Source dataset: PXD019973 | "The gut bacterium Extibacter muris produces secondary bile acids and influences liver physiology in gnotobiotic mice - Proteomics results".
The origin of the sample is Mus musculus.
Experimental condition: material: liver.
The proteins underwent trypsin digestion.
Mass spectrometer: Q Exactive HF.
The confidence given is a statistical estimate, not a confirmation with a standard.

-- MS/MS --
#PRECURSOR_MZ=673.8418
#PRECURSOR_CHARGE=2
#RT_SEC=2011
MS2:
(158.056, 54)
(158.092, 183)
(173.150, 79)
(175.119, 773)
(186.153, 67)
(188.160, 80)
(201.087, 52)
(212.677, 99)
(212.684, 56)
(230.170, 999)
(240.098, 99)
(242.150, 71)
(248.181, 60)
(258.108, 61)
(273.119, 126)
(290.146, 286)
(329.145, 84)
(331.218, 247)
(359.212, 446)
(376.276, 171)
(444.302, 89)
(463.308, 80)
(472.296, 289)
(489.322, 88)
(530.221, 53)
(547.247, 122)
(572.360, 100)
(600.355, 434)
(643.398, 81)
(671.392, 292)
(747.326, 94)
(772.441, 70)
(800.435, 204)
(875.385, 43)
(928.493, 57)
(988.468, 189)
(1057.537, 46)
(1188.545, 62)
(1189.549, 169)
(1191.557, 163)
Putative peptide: (tmt)-ELQAEQEDR
Confidence: confident
PTMs: a TMT 6/10/11-plex tag on the N-terminus | Elemental formula: C52[13C]4H92N15[15N]O22 | Calculated monoisotopic mass: 1345.6677 Da | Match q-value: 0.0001
Fragment assignments: 158.092 = y(1)-17; 175.119 = y(1); 201.087 = internal-AE; 230.170 = cleaved tag; 240.098 = internal-EQ-18; 242.150 = internal-LQ; 258.108 = internal-EQ; 273.119 = y(2)-17; 290.146 = y(2); 329.145 = internal-QAE; 331.218 = a(1); 359.212 = b(1); 444.302 = a(2); 472.296 = b(2); 530.221 = y(4)-17; 547.247 = y(4); 572.360 = a(3); 600.355 = b(3); 643.398 = a(4); 671.392 = b(4); 747.326 = y(6); 772.441 = a(5); 800.435 = b(5); 875.385 = y(7); 928.493 = b(6); 988.468 = y(8); 1057.537 = b(7)